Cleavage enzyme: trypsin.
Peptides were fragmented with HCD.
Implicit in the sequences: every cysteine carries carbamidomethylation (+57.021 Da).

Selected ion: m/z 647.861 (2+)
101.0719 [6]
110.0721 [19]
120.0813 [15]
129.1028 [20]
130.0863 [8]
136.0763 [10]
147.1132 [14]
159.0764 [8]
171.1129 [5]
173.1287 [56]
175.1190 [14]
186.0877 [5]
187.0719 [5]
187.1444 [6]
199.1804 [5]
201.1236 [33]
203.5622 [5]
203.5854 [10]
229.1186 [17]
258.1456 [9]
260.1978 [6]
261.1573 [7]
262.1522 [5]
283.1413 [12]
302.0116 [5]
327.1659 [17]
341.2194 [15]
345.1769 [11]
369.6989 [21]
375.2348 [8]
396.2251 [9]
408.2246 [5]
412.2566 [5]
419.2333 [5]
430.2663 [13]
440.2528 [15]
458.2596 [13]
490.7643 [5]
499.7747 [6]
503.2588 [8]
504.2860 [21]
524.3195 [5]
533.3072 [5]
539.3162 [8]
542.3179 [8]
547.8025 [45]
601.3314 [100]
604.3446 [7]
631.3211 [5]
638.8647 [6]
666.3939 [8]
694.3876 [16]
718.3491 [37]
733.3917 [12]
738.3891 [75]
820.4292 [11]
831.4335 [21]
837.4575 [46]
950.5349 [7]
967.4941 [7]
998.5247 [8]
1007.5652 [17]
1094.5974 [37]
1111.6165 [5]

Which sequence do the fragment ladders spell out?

The precursor ion (m/z 647.861, charge 2+) has a neutral mass of 1293.707 Da.

The y series goes from the C-terminus, and its starting value is water plus a proton (19.018):
y1 175.1190: +156.1012 = R
y2 262.1522: +87.0332 = S
y3 375.2348: +113.0826 = L/I
y5 601.3314: +226.0966 = perhaps E + P (order unknown)
y6 738.3891: +137.0577 = H
y7 837.4575: +99.0684 = V
y8 950.5349: +113.0774 = L/I
y9 1007.5652: +57.0303 = G
y10 1094.5974: +87.0322 = S
Whole peptide (MH+) minus the last y ion: 200.12 = perhaps L/I + S, or T + V (order unknown)

The b-ion series, read from the N-terminus, with a start of 1.007 (one proton):
b2 201.1236: +200.1163 = perhaps L/I + S, or T + V (order unknown)
b4 345.1769: +144.0533 = perhaps G + S (order unknown)
b5 458.2596: +113.0827 = L/I
b7 694.3876: +236.1280 = perhaps H + V (order unknown)

Together the steps give <gap 200.1163>SGLVH<gap 226.0966>LSR, with each open stretch written as its mass. Read L as L or I.

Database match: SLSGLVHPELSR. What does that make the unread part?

SL weighs 200.116, for the gap of 200.1163.
PE weighs 226.095, for the gap of 226.0966.
Whole peptide: calculated 1293.704 Da, measured 1293.707.

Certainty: near certain
Fragment ions: 110.07 -> imm H, 171.11 -> GL internal, 173.13 -> a2, 175.12 -> y1, 201.12 -> b2, 258.15 -> LSG internal, 262.15 -> y2, 327.17 -> b4-H2O, 345.18 -> b4, 369.70 -> y6++, 375.23 -> y3, 396.23 -> b8++, 419.23 -> y7++, 430.27 -> a5, 440.25 -> b5-H2O, 458.26 -> b5, 539.32 -> b6-H2O, 547.80 -> y10++, 601.33 -> y5, 604.34 -> y11++, 666.39 -> a7, 694.39 -> b7, 738.39 -> y6, 820.43 -> y7-NH3, 837.46 -> y7, 950.53 -> y8, 1007.57 -> y9, 1094.60 -> y10